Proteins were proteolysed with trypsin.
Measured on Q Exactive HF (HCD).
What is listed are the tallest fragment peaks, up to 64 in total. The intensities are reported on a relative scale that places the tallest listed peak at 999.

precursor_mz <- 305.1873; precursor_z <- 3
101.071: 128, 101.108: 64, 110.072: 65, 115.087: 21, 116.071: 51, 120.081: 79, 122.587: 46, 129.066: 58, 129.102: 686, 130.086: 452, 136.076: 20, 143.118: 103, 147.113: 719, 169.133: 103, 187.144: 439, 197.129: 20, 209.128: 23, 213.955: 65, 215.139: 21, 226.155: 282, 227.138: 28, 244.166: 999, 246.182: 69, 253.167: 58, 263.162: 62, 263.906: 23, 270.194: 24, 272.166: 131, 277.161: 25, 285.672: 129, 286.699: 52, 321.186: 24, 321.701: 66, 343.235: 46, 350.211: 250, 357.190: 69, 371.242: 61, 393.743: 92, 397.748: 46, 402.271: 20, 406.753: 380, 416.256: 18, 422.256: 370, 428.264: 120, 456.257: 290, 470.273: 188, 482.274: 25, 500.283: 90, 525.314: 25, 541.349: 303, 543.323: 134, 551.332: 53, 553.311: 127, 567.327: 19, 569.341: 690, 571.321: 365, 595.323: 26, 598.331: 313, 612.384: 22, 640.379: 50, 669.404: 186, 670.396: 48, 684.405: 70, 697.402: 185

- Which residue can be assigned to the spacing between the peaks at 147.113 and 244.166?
  A gap of 97.053 fits proline (P), residue mass 97.053.

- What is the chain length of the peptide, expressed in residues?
  8 residues in total.

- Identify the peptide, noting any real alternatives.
    TLREAVPK: 99%

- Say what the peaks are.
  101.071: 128 unknown, 101.108: 64 immonium K, 110.072: 65 unknown, 115.087: 21 unknown, 116.071: 51 unknown, 120.081: 79 unknown, 122.587: 46 y2 2+, 129.066: 58 unknown, 129.102: 686 y1-H2O, 130.086: 452 y1-NH3, 136.076: 20 unknown, 143.118: 103 unknown, 147.113: 719 y1, 169.133: 103 unknown, 187.144: 439 a2, 197.129: 20 b2-H2O, 209.128: 23 unknown, 213.955: 65 unknown, 215.139: 21 b2, 226.155: 282 y2-H2O, 227.138: 28 y2-NH3, 244.166: 999 y2, 246.182: 69 unknown, 253.167: 58 unknown, 263.162: 62 unknown, 263.906: 23 unknown, 270.194: 24 internal-LR, 272.166: 131 unknown, 277.161: 25 b5-H2O 2+, 285.672: 129 unknown, 286.699: 52 unknown, 321.186: 24 unknown, 321.701: 66 unknown, 343.235: 46 y3, 350.211: 250 y6 2+, 357.190: 69 internal-REA, 371.242: 61 b3, 393.743: 92 unknown, 397.748: 46 y7-H2O 2+, 402.271: 20 unknown, 406.753: 380 y7 2+, 416.256: 18 unknown, 422.256: 370 unknown, 428.264: 120 unknown, 456.257: 290 internal-REAV, 470.273: 188 internal-LREA, 482.274: 25 b4-H2O, 500.283: 90 b4, 525.314: 25 unknown, 541.349: 303 unknown, 543.323: 134 a5, 551.332: 53 unknown, 553.311: 127 b5-H2O, 567.327: 19 unknown, 569.341: 690 unknown, 571.321: 365 b5, 595.323: 26 unknown, 598.331: 313 unknown, 612.384: 22 unknown, 640.379: 50 unknown, 669.404: 186 unknown, 670.396: 48 b6, 684.405: 70 unknown, 697.402: 185 unknown

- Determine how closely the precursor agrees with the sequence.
  Taking 305.1870 as the calculated m/z, the error equals +0.9 ppm.

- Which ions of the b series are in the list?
  b2, b3, b4, b5 and b6.

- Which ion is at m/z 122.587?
  The ion y2 2+ accounts for m/z 122.587: the last 2 residues (PK), charge 2+.

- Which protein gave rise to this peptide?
  Solute carrier family 25 member 3 (Slc25a3, Q8VEM8), residues 194 to 201.